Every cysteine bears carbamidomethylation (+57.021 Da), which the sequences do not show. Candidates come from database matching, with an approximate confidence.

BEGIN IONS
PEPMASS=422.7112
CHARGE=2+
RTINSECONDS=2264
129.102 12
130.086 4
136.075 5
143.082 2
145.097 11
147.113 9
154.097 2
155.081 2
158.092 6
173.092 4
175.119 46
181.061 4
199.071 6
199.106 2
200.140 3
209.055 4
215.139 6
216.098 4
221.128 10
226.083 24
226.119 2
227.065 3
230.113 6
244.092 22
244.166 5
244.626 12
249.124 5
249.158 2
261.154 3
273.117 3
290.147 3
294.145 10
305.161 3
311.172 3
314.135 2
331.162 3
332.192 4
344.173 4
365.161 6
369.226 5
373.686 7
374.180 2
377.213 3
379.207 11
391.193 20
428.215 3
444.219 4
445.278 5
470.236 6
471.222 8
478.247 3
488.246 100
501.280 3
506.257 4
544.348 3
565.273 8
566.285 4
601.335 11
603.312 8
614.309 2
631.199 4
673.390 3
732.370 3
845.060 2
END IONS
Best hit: ENIPTDR
Confidence: 0.99
PTMs: none; Calculated mass: 843.4086 Da; Precursor mass error: -0.9 ppm; Share of listed intensity explained: 54%; Backbone bonds with an ion: 5 of 6; From protein: Pre-mRNA-processing factor 6 (PRPF6, O94906); Location: 458-464; Measured neutral mass: 843.408 Da; Residues the ladder does not order: E1-N2
Ion assignments:
175.119 y1
290.147 y2
391.193 y3
488.246 y4
244.626 y4++
601.335 y5
244.092 b2
158.092 y1-NH3
273.117 y2-NH3
470.236 y4-H2O
471.222 y4-NH3
226.083 b2-H2O
227.065 b2-NH3
216.098 a2
199.106 PT internal
314.135 PTD internal

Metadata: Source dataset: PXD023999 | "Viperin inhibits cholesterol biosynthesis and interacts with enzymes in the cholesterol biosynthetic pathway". Biological source: Homo sapiens. Peptides were generated by digestion with trypsin. Mass spectrometer: Orbitrap Fusion. Fragmentation method: HCD.